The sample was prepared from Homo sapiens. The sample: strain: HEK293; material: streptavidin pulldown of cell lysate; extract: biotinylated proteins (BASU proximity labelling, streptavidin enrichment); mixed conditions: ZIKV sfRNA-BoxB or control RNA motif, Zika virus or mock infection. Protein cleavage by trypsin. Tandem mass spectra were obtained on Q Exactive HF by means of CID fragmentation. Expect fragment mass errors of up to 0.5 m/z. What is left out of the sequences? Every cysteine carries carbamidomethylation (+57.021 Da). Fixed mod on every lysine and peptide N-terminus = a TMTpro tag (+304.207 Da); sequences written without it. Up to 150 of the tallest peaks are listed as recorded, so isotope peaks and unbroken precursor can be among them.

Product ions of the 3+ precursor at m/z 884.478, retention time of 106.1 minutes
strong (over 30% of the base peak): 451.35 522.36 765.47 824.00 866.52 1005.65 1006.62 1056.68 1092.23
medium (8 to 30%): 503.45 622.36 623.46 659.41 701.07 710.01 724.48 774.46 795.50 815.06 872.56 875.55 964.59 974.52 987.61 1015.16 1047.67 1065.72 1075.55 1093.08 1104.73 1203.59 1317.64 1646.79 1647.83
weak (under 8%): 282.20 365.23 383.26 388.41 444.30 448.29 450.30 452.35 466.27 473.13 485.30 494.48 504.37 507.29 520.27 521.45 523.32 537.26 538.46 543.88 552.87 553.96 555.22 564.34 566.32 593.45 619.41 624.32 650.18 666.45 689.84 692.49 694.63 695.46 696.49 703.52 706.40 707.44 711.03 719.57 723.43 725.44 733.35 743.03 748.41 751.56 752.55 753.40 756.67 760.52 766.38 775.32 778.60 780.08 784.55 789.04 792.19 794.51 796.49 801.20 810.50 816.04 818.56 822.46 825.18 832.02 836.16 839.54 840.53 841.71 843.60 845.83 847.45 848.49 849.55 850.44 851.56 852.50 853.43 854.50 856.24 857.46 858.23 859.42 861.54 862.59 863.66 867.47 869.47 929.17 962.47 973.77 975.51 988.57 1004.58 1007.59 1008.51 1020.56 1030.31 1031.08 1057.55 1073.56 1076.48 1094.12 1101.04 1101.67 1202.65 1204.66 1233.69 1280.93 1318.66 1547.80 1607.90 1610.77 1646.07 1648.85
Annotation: 451.35 [y1], 522.36 [y2], 623.46 [y3], 724.48 [y4], 795.50 [y5], 1005.65 [y7], 503.45 [y7²⁺], 1104.73 [y8], 1233.69 [y9], 507.29 [b2], 622.36 [b3], 847.45 [b5], 962.47 [b6], 1075.55 [b7], 1203.59 [b8], 1317.64 [b9], 710.01 [b10²⁺], 1547.80 [b11], 774.46 [b11²⁺], 1646.79 [b12], 824.00 [b12²⁺], 872.56 [b13²⁺], 964.59 [b15²⁺], 1015.16 [b16²⁺], 1065.72 [b17²⁺], 987.61 [y7-H2O], 701.07 [b10-H2O²⁺], 765.47 [b11-H2O²⁺], 815.06 [b12-H2O²⁺], 1056.68 [b17-H2O²⁺], 1092.23 [b18-H2O²⁺], 452.35 [y1 13C], 523.32 [y2 13C], 624.32 [y3 13C], 725.44 [y4 13C], 796.49 [y5 13C], 1006.62 [y7 13C], 1076.48 [b7 13C], 1204.66 [b8 13C], 1318.66 [b9 13C], 1647.83 [b12 13C]
Call: AMDPQDLQNTEVPIATTAK [99%]
Molecular formula: C102[13C]14H193N25[15N]4O38S
Theoretical neutral mass: 2650.4133 Da
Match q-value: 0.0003
Organism: Homo sapiens
Neutral mass: 2650.412 Da
Residues the ladder does not order: A1-M2, P4-Q5